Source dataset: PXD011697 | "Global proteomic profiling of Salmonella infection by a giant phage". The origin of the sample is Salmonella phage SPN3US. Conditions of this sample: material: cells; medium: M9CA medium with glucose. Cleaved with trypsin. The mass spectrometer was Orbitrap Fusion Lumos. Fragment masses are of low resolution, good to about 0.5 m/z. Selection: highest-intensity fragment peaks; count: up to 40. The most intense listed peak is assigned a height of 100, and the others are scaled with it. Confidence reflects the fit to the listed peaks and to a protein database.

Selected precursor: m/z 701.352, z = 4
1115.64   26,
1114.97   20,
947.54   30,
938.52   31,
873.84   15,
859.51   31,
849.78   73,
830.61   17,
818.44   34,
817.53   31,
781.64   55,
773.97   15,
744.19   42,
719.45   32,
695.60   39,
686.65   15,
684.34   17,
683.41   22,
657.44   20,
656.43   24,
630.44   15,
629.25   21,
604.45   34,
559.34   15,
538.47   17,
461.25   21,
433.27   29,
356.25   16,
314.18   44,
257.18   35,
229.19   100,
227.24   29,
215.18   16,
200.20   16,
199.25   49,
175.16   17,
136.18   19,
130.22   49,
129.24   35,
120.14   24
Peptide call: [+26.0157]-VMGFIGGTSDRPAPISDKEVDAIMNR
P(correct): 40%
Assigned peaks: 175.16 is y1+, 604.45 is y5+, 719.45 is y6+, 818.44 is y7+, 947.54 is y8+, 538.47 is y9++, 1114.97 is y21++, 781.64 is y22+++, 830.61 is y23+++, 849.78 is y24+++, 257.18 is b2+, 129.24 is b2++, 314.18 is b3+, 461.25 is b4+, 695.60 is b20+++, 229.19 is a2+, 433.27 is a4+, 744.19 is y13++ or y21+++, 120.14 is immonium F